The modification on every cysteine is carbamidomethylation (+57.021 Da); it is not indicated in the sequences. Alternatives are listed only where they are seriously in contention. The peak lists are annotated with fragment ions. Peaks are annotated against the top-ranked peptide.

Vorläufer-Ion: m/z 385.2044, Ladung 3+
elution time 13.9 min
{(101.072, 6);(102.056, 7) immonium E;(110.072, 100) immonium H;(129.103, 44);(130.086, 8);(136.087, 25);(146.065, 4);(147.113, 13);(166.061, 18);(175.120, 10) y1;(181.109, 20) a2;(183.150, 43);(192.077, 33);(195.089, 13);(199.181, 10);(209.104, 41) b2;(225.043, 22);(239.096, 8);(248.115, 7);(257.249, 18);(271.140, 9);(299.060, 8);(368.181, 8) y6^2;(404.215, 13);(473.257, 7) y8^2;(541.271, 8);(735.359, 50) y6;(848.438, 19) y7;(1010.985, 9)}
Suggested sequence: AHPLSEEKSR
Assignment confidence: 0.90
Precursor error: +2.3 ppm | Precursor neutral mass: 1152.591 Da | Order not shown by the fragments: A1-H2, S5-S9

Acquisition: Sample conditions: material: cell pellet. Enzyme used for proteolysis: trypsin. Recorded on Q Exactive.